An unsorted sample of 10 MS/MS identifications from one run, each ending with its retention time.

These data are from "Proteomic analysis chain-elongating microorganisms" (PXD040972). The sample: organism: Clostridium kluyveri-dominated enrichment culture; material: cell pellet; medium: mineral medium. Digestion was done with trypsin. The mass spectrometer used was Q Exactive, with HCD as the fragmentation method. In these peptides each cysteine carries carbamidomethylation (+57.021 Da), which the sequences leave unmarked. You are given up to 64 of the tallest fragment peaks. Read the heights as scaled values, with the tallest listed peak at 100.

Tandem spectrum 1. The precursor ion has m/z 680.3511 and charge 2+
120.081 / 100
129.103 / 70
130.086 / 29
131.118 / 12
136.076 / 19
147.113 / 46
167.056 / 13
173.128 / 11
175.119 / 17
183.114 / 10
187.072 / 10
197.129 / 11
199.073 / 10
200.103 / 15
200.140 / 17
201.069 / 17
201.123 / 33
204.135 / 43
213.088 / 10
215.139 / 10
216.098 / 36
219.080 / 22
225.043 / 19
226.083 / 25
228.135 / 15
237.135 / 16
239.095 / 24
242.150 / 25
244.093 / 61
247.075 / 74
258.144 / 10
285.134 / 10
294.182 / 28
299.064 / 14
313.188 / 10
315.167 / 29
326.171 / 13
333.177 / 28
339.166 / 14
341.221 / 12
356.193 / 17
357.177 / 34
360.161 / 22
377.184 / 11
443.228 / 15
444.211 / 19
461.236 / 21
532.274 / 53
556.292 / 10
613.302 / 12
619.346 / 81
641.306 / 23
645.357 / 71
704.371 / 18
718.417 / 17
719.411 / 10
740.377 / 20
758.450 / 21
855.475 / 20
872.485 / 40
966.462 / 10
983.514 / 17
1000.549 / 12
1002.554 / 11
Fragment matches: 147.113 is y1 | 204.135 is y2 | 333.177 is y3 | 461.236 is y4 | 532.274 is y5 | 645.357 is y6 | 758.450 is y7 | 872.485 is y8 | 1000.549 is y9 | 247.075 is b2 | 360.161 is b3 | 129.103 is y1-H2O | 130.086 is y1-NH3 | 315.167 is y3-H2O | 443.228 is y4-H2O | 444.211 is y4-NH3 | 983.514 is y9-NH3 | 219.080 is a2 | 313.188 is internal-LAQ | 341.221 is internal-NIL | 356.193 is internal-LQN | 357.177 is internal-DLQ
Rank 1: MDLQNILAQEGK
How sure: secure
Lower-ranked matches: none
RT: 90.3 min

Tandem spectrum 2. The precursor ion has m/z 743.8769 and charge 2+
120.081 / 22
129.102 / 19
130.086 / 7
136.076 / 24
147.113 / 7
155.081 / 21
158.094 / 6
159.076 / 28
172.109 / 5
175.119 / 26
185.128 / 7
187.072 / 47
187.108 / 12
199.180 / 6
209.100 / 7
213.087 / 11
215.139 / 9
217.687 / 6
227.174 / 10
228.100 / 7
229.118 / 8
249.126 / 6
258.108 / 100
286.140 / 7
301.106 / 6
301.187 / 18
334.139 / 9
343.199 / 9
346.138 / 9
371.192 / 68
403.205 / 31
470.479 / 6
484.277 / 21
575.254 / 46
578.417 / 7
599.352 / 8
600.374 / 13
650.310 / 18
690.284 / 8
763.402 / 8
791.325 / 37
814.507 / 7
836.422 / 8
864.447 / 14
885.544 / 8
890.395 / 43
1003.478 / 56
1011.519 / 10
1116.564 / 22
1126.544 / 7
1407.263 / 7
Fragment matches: 175.119 is y1 | 403.205 is y3 | 575.254 is y5 | 690.284 is y6 | 791.325 is y7 | 890.395 is y8 | 1003.478 is y9 | 1116.564 is y10 | 187.072 is b2 | 258.108 is b3 | 371.192 is b4 | 484.277 is b5 | 158.094 is y1-NH3 | 159.076 is a2 | 343.199 is a4 | 185.128 is internal-AL | 199.180 is internal-LI-CO | 227.174 is internal-LI
Rank 1: DAALILVTDGDNNR
How sure: secure
Lower-ranked matches: none
RT: 72.6 min

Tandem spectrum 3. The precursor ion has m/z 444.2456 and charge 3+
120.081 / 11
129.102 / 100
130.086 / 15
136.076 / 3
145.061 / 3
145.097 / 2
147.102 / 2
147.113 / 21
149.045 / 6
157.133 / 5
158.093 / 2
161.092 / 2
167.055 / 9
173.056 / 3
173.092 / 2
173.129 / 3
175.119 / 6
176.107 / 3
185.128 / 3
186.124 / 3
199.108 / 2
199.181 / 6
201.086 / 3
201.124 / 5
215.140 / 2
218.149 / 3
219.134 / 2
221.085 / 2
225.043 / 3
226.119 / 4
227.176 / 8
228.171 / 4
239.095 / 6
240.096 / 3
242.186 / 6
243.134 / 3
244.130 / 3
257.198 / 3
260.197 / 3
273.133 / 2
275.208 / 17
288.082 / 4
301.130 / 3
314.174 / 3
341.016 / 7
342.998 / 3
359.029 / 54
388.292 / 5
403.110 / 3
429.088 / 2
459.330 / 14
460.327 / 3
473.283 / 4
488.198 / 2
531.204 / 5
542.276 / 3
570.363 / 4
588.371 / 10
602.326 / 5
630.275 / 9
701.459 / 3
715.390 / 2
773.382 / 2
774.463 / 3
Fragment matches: 147.113 is y1 | 275.208 is y2 | 388.292 is y3 | 459.330 is y4 | 588.371 is y5 | 701.459 is y6 | 228.171 is b2 | 630.275 is b6 | 129.102 is y1-H2O | 130.086 is y1-NH3 | 257.198 is y2-H2O | 570.363 is y5-H2O | 288.082 is internal-DGD | 314.174 is internal-LEA | 403.110 is internal-DGDD
Rank 1: VKDGDDLEAIKK
How sure: secure
Lower-ranked matches: none
RT: 19.7 min

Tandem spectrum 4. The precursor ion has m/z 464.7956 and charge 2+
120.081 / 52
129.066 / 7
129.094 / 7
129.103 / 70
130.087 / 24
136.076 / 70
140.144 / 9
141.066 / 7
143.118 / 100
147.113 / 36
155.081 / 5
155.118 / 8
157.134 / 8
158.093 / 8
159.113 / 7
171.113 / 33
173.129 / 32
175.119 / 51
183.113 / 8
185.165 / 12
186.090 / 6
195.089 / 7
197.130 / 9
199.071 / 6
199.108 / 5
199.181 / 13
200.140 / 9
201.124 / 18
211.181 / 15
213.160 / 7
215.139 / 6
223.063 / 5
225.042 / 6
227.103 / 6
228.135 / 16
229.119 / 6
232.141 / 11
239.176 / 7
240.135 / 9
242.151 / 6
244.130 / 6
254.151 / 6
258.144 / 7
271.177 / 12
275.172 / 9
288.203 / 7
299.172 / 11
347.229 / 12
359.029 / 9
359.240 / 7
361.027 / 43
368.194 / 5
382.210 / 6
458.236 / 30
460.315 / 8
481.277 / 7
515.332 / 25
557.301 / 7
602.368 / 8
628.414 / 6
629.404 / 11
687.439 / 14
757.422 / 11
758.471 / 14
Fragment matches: 147.113 is y1 | 347.229 is y3 | 460.315 is y4 | 687.439 is y7 | 758.471 is y8 | 171.113 is b2 | 242.151 is b3 | 299.172 is b4 | 129.103 is y1-H2O | 130.087 is y1-NH3 | 143.118 is a2 | 271.177 is a4 | 228.135 is internal-GAV
Rank 1: GIAGAVITVK
How sure: secure
Lower-ranked matches: none
RT: 47.5 min

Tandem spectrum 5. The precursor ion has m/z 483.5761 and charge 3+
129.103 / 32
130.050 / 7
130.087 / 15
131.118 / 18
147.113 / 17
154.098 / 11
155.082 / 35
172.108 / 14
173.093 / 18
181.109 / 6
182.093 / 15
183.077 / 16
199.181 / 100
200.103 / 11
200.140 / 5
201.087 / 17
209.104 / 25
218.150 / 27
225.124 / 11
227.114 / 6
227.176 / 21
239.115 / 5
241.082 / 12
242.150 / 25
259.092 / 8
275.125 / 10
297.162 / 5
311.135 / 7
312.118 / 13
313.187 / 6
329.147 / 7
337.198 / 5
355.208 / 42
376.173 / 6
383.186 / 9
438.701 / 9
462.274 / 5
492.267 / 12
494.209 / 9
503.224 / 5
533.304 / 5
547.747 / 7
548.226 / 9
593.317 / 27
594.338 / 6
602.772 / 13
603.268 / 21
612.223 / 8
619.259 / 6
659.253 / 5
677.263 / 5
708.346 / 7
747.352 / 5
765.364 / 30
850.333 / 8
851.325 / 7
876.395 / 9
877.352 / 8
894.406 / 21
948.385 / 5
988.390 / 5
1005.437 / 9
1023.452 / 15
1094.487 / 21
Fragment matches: 147.113 is y1 | 218.150 is y2 | 355.208 is y3 | 492.267 is y4 | 593.317 is y5 | 297.162 is y5(2+) | 708.346 is y6 | 765.364 is y7 | 383.186 is y7(2+) | 894.406 is y8 | 1023.452 is y9 | 1094.487 is y10 | 547.747 is y10(2+) | 227.176 is b2 | 129.103 is y1-H2O | 130.087 is y1-NH3 | 200.140 is y2-H2O | 337.198 is y3-H2O | 747.352 is y7-H2O | 876.395 is y8-H2O | 438.701 is y8-H2O(2+) | 1005.437 is y9-H2O | 503.224 is y9-H2O(2+) | 602.772 is y11-H2O(2+) | 603.268 is y11-NH3(2+) | 199.181 is a2 | 172.108 is internal-QA-CO | 173.093 is internal-AE-CO | 181.109 is internal-HA-CO | 183.077 is internal-AE-H2O | 200.103 is internal-QA | 201.087 is internal-AE | 209.104 is internal-HA | 239.115 is internal-TH | 241.082 is internal-EE-H2O | 242.150 is internal-LQ | 259.092 is internal-EE | 275.125 is internal-HH | 311.135 is internal-QAE-H2O | 313.187 is internal-LQA | 329.147 is internal-QAE | 376.173 is internal-THH
Rank 1: ILQAEEGDTHHAK
How sure: secure
Lower-ranked matches: none
RT: 8.7 min

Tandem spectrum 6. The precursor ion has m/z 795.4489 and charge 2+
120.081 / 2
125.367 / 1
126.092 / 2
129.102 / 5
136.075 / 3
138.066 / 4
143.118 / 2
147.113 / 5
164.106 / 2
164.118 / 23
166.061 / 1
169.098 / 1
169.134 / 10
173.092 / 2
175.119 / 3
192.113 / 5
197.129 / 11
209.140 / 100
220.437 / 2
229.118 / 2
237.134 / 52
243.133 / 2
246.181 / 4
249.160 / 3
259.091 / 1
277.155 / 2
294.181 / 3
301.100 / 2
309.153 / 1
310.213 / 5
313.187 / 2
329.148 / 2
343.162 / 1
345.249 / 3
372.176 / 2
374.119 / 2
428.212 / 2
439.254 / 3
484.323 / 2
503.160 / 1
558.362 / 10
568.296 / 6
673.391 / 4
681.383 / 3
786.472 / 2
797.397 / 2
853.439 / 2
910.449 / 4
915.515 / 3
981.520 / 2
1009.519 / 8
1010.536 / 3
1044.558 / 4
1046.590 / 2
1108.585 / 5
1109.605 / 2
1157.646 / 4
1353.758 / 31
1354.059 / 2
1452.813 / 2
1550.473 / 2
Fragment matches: 147.113 is y1 | 246.181 is y2 | 345.249 is y3 | 558.362 is y6 | 673.391 is y7 | 786.472 is y8 | 915.515 is y9 | 1044.558 is y10 | 1157.646 is y11 | 1353.758 is y13 | 237.134 is b2 | 129.102 is y1-H2O | 209.140 is a2 | 169.134 is internal-VP-CO | 197.129 is internal-VP | 229.118 is internal-ID | 243.133 is internal-IE | 259.091 is internal-EE | 310.213 is internal-PVI | 313.187 is internal-GGVV | 329.148 is internal-DGGV | 343.162 is internal-IDGG | 372.176 is internal-IEE | 439.254 is internal-PVIE | 568.296 is internal-PVIEE | 681.383 is internal-PVIEEI
Rank 1: HVPVIEEIDGGVVVK
How sure: secure
Lower-ranked matches: none
RT: 80.6 min

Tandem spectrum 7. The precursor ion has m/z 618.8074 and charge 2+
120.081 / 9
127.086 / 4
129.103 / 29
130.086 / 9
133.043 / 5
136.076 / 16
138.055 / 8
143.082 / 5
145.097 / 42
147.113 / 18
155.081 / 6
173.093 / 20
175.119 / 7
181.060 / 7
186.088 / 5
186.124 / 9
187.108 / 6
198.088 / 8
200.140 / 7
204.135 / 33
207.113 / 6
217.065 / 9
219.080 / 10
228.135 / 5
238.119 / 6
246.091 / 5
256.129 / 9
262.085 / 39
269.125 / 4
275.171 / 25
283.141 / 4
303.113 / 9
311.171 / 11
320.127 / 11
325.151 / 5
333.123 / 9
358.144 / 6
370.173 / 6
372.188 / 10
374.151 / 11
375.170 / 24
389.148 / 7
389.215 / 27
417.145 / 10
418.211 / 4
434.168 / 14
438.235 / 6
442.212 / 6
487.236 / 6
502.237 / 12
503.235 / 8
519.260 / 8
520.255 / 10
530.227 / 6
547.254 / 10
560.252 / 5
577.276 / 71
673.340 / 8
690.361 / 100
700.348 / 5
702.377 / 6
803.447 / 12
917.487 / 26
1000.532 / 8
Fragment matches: 147.113 is y1 | 204.135 is y2 | 275.171 is y3 | 389.215 is y4 | 520.255 is y5 | 577.276 is y6 | 690.361 is y7 | 803.447 is y8 | 917.487 is y9 | 173.093 is b2 | 320.127 is b3 | 434.168 is b4 | 547.254 is b5 | 129.103 is y1-H2O | 130.086 is y1-NH3 | 186.124 is y2-H2O | 187.108 is y2-NH3 | 372.188 is y4-NH3 | 560.252 is y6-NH3 | 673.340 is y7-NH3 | 1000.532 is y10-CH4SO | 155.081 is b2-H2O | 256.129 is b3-CH4SO | 370.173 is b4-CH4SO | 417.145 is b4-NH3 | 530.227 is b5-NH3 | 145.097 is a2 | 519.260 is a5 | 186.088 is internal-NA | 200.140 is internal-NI-CO | 219.080 is internal-AM[Oxidation] | 228.135 is internal-NI | 246.091 is internal-MN | 262.085 is internal-M[Oxidation]N | 303.113 is internal-GMN | 333.123 is internal-AM[Oxidation]N | 374.151 is internal-GMNA | 375.170 is internal-M[Oxidation]NI
Rank 1: TAM[Oxidation]NILGMNAGK
How sure: secure
Lower-ranked matches: none
RT: 47.7 min

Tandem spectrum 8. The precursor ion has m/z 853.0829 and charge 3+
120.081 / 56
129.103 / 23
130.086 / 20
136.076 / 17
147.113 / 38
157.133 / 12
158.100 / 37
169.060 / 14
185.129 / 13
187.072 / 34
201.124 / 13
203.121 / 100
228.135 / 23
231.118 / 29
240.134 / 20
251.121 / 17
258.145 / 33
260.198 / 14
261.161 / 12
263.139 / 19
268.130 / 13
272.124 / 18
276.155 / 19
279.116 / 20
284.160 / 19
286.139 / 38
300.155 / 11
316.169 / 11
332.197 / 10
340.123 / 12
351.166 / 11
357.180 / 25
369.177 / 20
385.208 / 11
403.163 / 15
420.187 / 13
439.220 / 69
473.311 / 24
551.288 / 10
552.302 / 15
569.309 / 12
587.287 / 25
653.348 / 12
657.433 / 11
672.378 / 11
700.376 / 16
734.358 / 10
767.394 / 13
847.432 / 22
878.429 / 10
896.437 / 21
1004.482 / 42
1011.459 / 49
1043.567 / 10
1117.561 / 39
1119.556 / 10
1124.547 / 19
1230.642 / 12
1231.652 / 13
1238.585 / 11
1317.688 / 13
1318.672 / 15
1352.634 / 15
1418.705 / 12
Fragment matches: 147.113 is y1 | 276.155 is y2 | 439.220 is y3 | 552.302 is y4 | 653.348 is y5 | 767.394 is y6 | 896.437 is y7 | 1011.459 is y8 | 1124.547 is y9 | 1238.585 is y10 | 1352.634 is y11 | 231.118 is b2 | 403.163 is b4 | 587.287 is b6 | 700.376 is b7 | 847.432 is b8 | 129.103 is y1-H2O | 130.086 is y1-NH3 | 258.145 is y2-H2O | 878.429 is y7-H2O | 203.121 is a2 | 672.378 is a7 | 157.133 is internal-LA-CO | 185.129 is internal-LA | 228.135 is internal-VQ | 251.121 is internal-FM-CO | 261.161 is internal-IF | 272.124 is internal-VGD | 279.116 is internal-FM | 286.139 is internal-GDL | 300.155 is internal-DLA | 332.197 is internal-AIF | 357.180 is internal-GDLA | 385.208 is internal-VGDL | 120.081 is immonium F | 136.076 is immonium Y
Rank 1: MVGDLAIFMVQNNLDENTIYEK
How sure: secure
Lower-ranked matches: none
RT: 119.3 min

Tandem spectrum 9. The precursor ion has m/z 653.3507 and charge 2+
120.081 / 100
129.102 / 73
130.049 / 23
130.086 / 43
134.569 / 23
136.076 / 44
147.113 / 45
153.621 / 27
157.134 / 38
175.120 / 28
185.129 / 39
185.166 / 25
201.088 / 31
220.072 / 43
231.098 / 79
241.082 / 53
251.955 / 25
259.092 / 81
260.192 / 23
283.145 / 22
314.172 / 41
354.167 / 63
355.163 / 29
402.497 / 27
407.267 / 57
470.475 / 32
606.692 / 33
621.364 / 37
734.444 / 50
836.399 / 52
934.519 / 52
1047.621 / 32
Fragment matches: 147.113 is y1 | 260.192 is y2 | 407.267 is y3 | 621.364 is y5 | 734.444 is y6 | 934.519 is y8 | 1047.621 is y9 | 259.092 is b2 | 129.102 is y1-H2O | 130.086 is y1-NH3 | 241.082 is b2-H2O | 354.167 is b3-H2O | 231.098 is a2 | 157.134 is internal-LA-CO | 185.129 is internal-LA | 201.088 is internal-AE | 314.172 is internal-ELA | 120.081 is immonium F
Rank 1: EELAEIVDFLK
How sure: secure
Lower-ranked matches: none
RT: 114.8 min

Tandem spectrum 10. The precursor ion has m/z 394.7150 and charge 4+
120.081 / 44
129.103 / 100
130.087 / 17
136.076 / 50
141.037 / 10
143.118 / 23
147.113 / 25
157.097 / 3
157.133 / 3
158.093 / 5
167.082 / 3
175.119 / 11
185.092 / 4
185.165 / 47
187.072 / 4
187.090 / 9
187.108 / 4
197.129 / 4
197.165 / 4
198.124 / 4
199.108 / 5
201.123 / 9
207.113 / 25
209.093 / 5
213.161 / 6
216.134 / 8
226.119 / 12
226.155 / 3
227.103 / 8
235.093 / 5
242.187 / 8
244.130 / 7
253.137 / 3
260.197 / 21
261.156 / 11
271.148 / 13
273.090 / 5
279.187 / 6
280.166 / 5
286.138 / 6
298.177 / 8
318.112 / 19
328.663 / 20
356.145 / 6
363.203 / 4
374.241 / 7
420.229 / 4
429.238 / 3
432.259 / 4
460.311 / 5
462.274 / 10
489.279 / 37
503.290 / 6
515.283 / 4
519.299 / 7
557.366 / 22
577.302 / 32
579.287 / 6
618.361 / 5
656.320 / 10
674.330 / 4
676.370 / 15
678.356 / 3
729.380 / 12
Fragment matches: 147.113 is y1 | 261.156 is y2 | 374.241 is y3 | 729.380 is y6 | 429.238 is y7(2+) | 216.134 is b2 | 363.203 is b3 | 129.103 is y1-H2O | 130.087 is y1-NH3 | 244.130 is y2-NH3 | 198.124 is b2-H2O | 199.108 is b2-NH3 | 120.081 is immonium F
Rank 1: SKFNEIKPEELNK
How sure: secure
Lower-ranked matches: none
RT: 36.7 min